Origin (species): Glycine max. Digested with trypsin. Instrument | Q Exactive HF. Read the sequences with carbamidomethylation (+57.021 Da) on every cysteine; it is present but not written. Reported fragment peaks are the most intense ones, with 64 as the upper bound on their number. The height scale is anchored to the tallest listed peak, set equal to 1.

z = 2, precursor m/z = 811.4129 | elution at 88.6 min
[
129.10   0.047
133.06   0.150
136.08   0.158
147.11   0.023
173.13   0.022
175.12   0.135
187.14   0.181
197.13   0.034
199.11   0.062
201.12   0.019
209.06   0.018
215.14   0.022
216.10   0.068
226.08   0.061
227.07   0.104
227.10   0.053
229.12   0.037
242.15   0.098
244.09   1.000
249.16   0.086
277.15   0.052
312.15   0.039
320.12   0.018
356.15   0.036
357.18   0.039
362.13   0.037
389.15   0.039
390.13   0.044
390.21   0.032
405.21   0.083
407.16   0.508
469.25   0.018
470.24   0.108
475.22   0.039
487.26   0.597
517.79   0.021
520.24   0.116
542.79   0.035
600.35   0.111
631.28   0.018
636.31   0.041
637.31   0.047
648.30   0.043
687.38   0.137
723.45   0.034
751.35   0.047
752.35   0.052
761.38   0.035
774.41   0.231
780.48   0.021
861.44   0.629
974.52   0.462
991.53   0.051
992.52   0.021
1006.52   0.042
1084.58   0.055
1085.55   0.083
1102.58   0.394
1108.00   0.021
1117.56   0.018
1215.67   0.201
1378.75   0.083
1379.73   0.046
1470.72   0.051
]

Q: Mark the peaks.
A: 175.12 y1 | 390.21 y3 | 487.26 y4 | 600.35 y5 | 687.38 y6 | 774.41 y7 | 861.44 y8 | 974.52 y9 | 1102.58 y10 | 1215.67 y11 | 244.09 b2 | 407.16 b3 | 520.24 b4 | 648.30 b5 | 761.38 b6 | 469.25 y4-H2O | 470.24 y4-NH3 | 1084.58 y10-H2O | 1085.55 y10-NH3 | 542.79 y10-H2O++ | 226.08 b2-H2O | 227.07 b2-NH3 | 389.15 b3-H2O | 390.13 b3-NH3 | 631.28 b5-NH3 | 1117.56 b10-H2O | 216.10 a2 | 173.13 int(LS-CO) | 201.12 int(LS) | 242.15 int(LQ) | 249.16 int(YL-CO) | 277.15 int(YL) | 405.21 int(QYL) | 136.08 Imm-Y

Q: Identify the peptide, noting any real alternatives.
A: {"DQYLQLSSSLPSQR": 0.99}

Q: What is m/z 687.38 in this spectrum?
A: At m/z 687.38 the ion is y6, which denotes the last 6 residues (SLPSQR), charge 1+.